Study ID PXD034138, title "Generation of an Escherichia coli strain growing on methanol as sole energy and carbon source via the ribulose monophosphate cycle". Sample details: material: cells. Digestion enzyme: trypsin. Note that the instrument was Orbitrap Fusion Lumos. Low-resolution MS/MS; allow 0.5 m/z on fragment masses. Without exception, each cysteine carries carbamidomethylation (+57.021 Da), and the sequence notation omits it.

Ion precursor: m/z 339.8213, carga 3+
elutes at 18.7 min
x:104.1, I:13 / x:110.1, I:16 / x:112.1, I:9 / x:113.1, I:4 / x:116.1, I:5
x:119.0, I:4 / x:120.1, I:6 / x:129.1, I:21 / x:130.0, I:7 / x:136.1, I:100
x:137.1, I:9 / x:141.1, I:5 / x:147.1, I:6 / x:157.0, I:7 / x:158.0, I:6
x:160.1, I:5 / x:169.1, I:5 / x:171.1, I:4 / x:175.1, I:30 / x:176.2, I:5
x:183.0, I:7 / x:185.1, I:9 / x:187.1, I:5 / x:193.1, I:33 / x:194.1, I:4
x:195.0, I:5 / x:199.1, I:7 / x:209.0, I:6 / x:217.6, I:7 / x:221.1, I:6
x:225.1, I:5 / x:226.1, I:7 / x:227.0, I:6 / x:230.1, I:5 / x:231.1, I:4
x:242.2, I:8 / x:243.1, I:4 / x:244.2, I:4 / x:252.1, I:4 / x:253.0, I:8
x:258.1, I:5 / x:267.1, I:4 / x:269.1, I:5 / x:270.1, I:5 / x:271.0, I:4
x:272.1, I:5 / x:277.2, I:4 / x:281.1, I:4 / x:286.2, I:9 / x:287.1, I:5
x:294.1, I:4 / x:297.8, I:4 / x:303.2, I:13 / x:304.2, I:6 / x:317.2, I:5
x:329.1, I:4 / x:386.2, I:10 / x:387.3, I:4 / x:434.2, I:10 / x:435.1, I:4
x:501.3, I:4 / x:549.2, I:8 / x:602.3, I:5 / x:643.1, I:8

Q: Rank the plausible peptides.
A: GYM[Oxidation]TDMKR
Est. probability: 95%

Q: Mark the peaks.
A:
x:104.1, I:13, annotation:M immonium / x:110.1, I:16, annotation:unknown / x:112.1, I:9, annotation:unknown / x:113.1, I:4, annotation:unknown / x:116.1, I:5, annotation:unknown
x:119.0, I:4, annotation:unknown / x:120.1, I:6, annotation:unknown / x:129.1, I:21, annotation:unknown / x:130.0, I:7, annotation:unknown / x:136.1, I:100, annotation:Y immonium
x:137.1, I:9, annotation:unknown / x:141.1, I:5, annotation:unknown / x:147.1, I:6, annotation:unknown / x:157.0, I:7, annotation:unknown / x:158.0, I:6, annotation:unknown
x:160.1, I:5, annotation:unknown / x:169.1, I:5, annotation:unknown / x:171.1, I:4, annotation:unknown / x:175.1, I:30, annotation:y1 / x:176.2, I:5, annotation:unknown
x:183.0, I:7, annotation:unknown / x:185.1, I:9, annotation:unknown / x:187.1, I:5, annotation:unknown / x:193.1, I:33, annotation:a2 / x:194.1, I:4, annotation:unknown
x:195.0, I:5, annotation:unknown / x:199.1, I:7, annotation:unknown / x:209.0, I:6, annotation:unknown / x:217.6, I:7, annotation:unknown / x:221.1, I:6, annotation:b2
x:225.1, I:5, annotation:unknown / x:226.1, I:7, annotation:unknown / x:227.0, I:6, annotation:unknown / x:230.1, I:5, annotation:unknown / x:231.1, I:4, annotation:unknown
x:242.2, I:8, annotation:unknown / x:243.1, I:4, annotation:unknown / x:244.2, I:4, annotation:unknown / x:252.1, I:4, annotation:unknown / x:253.0, I:8, annotation:unknown
x:258.1, I:5, annotation:unknown / x:267.1, I:4, annotation:unknown / x:269.1, I:5, annotation:unknown / x:270.1, I:5, annotation:unknown / x:271.0, I:4, annotation:unknown
x:272.1, I:5, annotation:unknown / x:277.2, I:4, annotation:unknown / x:281.1, I:4, annotation:unknown / x:286.2, I:9, annotation:y2-NH3 / x:287.1, I:5, annotation:unknown
x:294.1, I:4, annotation:unknown / x:297.8, I:4, annotation:unknown / x:303.2, I:13, annotation:y2 / x:304.2, I:6, annotation:unknown / x:317.2, I:5, annotation:unknown
x:329.1, I:4, annotation:unknown / x:386.2, I:10, annotation:unknown / x:387.3, I:4, annotation:unknown / x:434.2, I:10, annotation:y3 / x:435.1, I:4, annotation:unknown
x:501.3, I:4, annotation:unknown / x:549.2, I:8, annotation:y4 / x:602.3, I:5, annotation:unknown / x:643.1, I:8, annotation:unknown

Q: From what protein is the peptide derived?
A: Ketol-acid reductoisomerase (NADP(+)) (ilvC, P58256), residues 479 to 486.